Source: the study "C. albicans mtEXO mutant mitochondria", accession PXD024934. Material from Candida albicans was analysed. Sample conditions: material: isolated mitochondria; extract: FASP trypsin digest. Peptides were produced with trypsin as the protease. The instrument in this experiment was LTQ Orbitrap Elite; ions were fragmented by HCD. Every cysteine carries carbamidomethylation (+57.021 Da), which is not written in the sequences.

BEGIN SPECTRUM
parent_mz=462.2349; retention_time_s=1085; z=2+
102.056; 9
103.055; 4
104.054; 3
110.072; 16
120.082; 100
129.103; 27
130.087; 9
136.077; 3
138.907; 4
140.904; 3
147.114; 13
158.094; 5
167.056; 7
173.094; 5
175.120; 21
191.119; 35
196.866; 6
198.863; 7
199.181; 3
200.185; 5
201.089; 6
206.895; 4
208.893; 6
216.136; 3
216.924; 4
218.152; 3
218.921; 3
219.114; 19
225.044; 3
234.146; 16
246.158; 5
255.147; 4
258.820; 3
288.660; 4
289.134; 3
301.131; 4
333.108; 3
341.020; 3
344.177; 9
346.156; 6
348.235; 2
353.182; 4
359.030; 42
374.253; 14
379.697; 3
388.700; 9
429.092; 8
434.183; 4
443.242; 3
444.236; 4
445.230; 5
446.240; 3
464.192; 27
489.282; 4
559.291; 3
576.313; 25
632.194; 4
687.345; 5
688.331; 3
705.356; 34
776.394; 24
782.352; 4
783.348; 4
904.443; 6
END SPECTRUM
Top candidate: FAESDKAR (prob. 0.99)
Elemental formula: C39H62N12O14
Theoretical neutral mass: 922.4508 Da
Precursor error: +4.8 ppm
Intensity explained: 54%
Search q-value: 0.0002
Fragment matches:
y1 175.120
y2 246.158
y3 374.253
y4 489.282
y5 576.313
y5++ 288.660
y6 705.356
y6++ 353.182
y7 776.394
y7++ 388.700
b2 219.114
y1-NH3 158.094
y5-NH3 559.291
y6-H2O 687.345
y6-NH3 688.331
y6-H2O++ 344.177
y7-H2O++ 379.697
a2 191.119
internal AE-CO 173.094
internal AE 201.089
imm. E 102.056
imm. F 120.082